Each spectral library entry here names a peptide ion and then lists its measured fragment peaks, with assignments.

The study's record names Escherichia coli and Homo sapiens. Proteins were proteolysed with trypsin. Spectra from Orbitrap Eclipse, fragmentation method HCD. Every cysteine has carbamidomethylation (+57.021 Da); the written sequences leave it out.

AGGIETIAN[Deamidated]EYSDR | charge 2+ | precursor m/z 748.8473
110.071	7	?
129.102	12	?
136.076	13	imm. Y
140.107	6	?
143.118	16	GI-CO internal
147.113	9	?
171.113	5	GI internal
175.119	26	y1
181.546	7	?
186.087	10	b3
213.087	6	?
221.092	8	?
223.108	6	YS-CO internal
228.134	5	GGI internal
240.098	7	?
240.134	7	?
243.134	6	IE internal
251.103	6	YS internal
258.109	8	?
258.145	5	?
260.197	8	?
271.176	40	a4
277.118	12	?
292.129	14	?
299.171	12	b4
315.130	6	?
326.171	6	?
343.234	9	?
356.156	7	?
358.177	5	?
373.281	7	?
376.187	25	?
377.179	5	y3
382.208	8	?
383.192	6	?
400.161	7	?
400.219	7	a5
428.214	7	b5
445.230	6	?
489.271	13	?
511.252	17	b6-H2O
529.262	7	b6
540.242	15	y4
624.335	9	b7-H2O
645.368	6	?
669.284	43	y5
731.357	6	?
740.360	9	?
784.310	45	y6
855.347	100	y7
870.477	55	?
881.365	11	?
889.451	38	?
957.409	6	?
968.430	27	y8
973.467	5	?
983.521	6	?
994.449	20	?
998.535	10	?
1069.478	45	y9
1093.517	10	?
1127.578	12	?
1180.509	10	y10-H2O
1198.519	39	y10
P(correct): 99%